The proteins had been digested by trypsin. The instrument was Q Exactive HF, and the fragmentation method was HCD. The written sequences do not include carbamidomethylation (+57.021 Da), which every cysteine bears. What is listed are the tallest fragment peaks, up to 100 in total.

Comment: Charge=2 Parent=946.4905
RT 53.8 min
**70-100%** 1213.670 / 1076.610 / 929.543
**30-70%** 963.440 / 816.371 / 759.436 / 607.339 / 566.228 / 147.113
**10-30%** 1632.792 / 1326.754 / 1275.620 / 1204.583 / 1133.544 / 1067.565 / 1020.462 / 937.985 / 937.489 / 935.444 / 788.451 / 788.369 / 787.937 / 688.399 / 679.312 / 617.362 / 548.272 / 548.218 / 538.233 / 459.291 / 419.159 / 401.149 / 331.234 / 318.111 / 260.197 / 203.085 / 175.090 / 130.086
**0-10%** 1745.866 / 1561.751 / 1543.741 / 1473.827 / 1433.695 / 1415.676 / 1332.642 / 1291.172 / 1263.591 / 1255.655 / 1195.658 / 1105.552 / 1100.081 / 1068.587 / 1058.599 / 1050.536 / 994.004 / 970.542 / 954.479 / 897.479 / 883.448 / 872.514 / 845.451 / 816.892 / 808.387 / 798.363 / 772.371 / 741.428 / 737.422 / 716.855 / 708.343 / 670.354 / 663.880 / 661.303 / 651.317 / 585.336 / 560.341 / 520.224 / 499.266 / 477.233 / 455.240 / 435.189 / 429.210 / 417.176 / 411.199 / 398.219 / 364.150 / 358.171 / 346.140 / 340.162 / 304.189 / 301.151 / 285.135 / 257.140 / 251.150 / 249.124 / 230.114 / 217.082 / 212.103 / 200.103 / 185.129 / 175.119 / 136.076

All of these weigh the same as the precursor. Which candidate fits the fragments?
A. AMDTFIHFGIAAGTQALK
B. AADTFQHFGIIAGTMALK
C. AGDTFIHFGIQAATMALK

Answer: A
Tally of matched b and y ions: 35 for A, 7 for B and 7 for C.

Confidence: 99%
Fragment ions:
- 147.113: y1 +K
- 260.197: y2 +L
- 331.234: y3 +A
- 459.291: y4 +Q
- 560.341: y5 +T
- 617.362: y6 +G
- 688.399: y7 +A
- 759.436: y8 +A
- 872.514: y9 +I
- 929.543: y10 +G
- 1076.610: y11 +F
- 1213.670: y12 +H
- 607.339: y12^2
- 1326.754: y13 +I
- 663.880: y13^2
- 1473.827: y14 +F
- 787.937: y15^2 +T
- 845.451: y16^2 +D
- 203.085: b2 +AM
- 318.111: b3 +D
- 419.159: b4 +T
- 566.228: b5 +F
- 679.312: b6 +I
- 816.371: b7 +H
- 963.440: b8 +F
- 1020.462: b9 +G
- 1133.544: b10 +I
- 1204.583: b11 +A
- 1275.620: b12 +A
- 1332.642: b13 +G
- 1433.695: b14 +T
- 1561.751: b15 +Q
- 1632.792: b16 +A
- 816.892: b16^2
- 1745.866: b17 +L
- 130.086: y1-17
- 741.428: y8-18
- 1058.599: y11-18
- 1195.658: y12-18
- 401.149: b4-18
- 548.218: b5-18
- 661.303: b6-18
- 798.363: b7-18
- 1415.676: b14-18
- 708.343: b14-18^2
- 1543.741: b15-18
- 772.371: b15-18^2
- 808.387: b16-17^2
- 175.090: a2
- 538.233: a5
- 651.317: a6
- 935.444: a8
- 1105.552: a10
- 937.489: p-18^2
- 937.985: p-17^2
- 185.129: internal-IA
- 200.103: internal-QA
- 212.103: internal-TQ-18
- 217.082: internal-DT
- 230.114: internal-TQ
- 249.124: internal-TF
- 251.150: internal-IH
- 257.140: internal-HF-28
- 285.135: internal-HF
- 301.151: internal-TQA
- 346.140: internal-DTF-18
- 358.171: internal-AGTQ
- 364.150: internal-DTF
- 398.219: internal-FIH
- 455.240: internal-IHFG
- 477.233: internal-DTFI
- 499.266: internal-TFIH